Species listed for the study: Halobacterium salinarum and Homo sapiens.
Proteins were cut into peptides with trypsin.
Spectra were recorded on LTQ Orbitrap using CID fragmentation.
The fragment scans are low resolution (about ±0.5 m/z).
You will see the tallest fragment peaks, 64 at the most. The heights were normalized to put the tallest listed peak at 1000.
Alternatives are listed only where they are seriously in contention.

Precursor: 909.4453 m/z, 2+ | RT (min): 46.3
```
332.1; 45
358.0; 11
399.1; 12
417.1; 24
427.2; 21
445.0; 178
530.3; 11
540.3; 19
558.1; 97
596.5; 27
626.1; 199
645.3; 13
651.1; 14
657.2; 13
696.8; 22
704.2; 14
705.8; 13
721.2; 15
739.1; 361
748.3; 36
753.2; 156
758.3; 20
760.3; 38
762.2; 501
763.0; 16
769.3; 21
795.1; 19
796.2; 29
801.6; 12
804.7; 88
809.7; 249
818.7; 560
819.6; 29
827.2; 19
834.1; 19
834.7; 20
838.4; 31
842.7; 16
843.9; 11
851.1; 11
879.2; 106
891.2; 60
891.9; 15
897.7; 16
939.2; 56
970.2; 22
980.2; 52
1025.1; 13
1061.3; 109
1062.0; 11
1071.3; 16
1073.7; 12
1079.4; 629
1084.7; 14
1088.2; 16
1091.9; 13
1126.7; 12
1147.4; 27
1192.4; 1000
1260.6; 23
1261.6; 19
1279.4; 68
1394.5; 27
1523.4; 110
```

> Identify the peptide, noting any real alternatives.
DLAVDHDITVISDEIY
Assignment confidence: secure
Alternative assignments: none close

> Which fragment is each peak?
[(626.1, "y5"), (739.1, "y6"), (838.4, "y7"), (939.2, "y8"), (879.2, "b8"), (980.2, "b9"), (1079.4, "b10"), (1192.4, "b11"), (1279.4, "b12"), (1394.5, "b13"), (1523.4, "b14"), (762.2, "b14^2+"), (818.7, "b15^2+"), (748.3, "b7-H2O"), (1061.3, "b10-H2O"), (753.2, "b14-H2O^2+"), (809.7, "b15-H2O^2+")]

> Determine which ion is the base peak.
It is b11 at m/z 1192.4: the first 11 residues (DLAVDHDITVI), charge 1+.

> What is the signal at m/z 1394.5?
At m/z 1394.5: b13, corresponding to the first 13 residues (DLAVDHDITVISD), charge 1+.